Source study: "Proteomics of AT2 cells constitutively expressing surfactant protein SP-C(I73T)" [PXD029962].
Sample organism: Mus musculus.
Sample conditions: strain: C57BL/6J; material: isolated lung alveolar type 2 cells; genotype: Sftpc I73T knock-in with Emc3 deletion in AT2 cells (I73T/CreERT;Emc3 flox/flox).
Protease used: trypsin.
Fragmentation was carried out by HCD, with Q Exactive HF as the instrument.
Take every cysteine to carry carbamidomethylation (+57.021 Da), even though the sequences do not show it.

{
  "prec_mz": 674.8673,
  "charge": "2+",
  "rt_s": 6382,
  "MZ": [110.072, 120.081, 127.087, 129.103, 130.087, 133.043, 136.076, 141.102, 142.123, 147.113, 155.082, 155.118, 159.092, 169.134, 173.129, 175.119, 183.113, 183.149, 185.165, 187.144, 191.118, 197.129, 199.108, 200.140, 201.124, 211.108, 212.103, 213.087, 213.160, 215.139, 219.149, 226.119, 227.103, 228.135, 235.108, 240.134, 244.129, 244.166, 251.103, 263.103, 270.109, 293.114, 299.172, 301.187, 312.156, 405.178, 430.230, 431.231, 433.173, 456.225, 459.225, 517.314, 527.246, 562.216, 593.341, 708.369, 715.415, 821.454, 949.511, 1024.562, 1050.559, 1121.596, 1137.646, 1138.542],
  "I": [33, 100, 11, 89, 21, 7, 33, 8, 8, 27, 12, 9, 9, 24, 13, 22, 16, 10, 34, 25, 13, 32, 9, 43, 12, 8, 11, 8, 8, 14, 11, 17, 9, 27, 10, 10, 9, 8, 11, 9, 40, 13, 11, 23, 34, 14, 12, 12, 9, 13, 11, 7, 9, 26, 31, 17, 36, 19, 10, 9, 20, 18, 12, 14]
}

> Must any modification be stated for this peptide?
None to report.

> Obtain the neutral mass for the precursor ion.
Take the m/z, subtract 1.00728, multiply what remains by 2, and you get 1347.720 Da.

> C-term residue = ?
R = arginine.

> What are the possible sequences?
* NLATQLDSAFIR [0.99]

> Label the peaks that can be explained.
120.081 imm F
200.140 a2
593.341 y5
228.135 b2
175.119 y1
1050.559 y9
821.454 y7
1121.596 y10
708.369 y6
299.172 b3
949.511 y8
211.108 b2-NH3